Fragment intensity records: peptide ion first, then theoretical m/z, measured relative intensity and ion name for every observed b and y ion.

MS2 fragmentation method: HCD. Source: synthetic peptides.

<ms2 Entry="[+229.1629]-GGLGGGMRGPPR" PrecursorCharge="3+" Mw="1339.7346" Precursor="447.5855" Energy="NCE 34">
<mz>175.119 272.172 344.213 357.197 369.224 426.246 442.730 458.255 486.766 514.319 535.292 571.340 583.819 628.362</mz>
<int>100.0 11.8 17.7 5.9 17.7 70.6 11.8 35.3 82.4 17.7 23.5 17.7 29.4 47.1</int>
<assignment>"y1" "y2" "b2" "y6++" "y3" "y4" "y9++" "b8++" "b9++" "b4" "b10++" "b5" "b11++" "b6"</assignment>
</ms2>

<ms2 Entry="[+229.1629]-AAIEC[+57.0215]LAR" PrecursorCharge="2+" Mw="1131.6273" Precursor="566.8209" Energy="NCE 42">
<mz>175.119 246.156 301.207 359.240 372.244 485.328 519.271 614.371 648.313 761.397 774.402 832.435 887.486</mz>
<int>100.0 11.0 35.0 9.0 56.0 52.0 32.0 69.0 8.0 7.0 40.0 17.0 9.0</int>
<assignment>"y1" "y2" "b1" "y3" "b2" "b3" "y4" "b4" "y5" "y6" "b5" "y7" "b6"</assignment>
</ms2>

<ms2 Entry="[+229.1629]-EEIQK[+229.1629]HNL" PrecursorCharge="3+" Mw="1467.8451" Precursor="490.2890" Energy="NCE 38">
<mz>132.102 246.145 359.213 383.204 488.255 491.306 543.832 601.339 612.361 729.398 740.462</mz>
<int>2.0 4.0 7.0 6.0 34.0 5.0 100.0 18.0 12.0 7.0 2.0</int>
<assignment>"y1" "y2" "b1" "y3" "b2" "y6++" "b5++" "b3" "b6++" "b4" "y4"</assignment>
</ms2>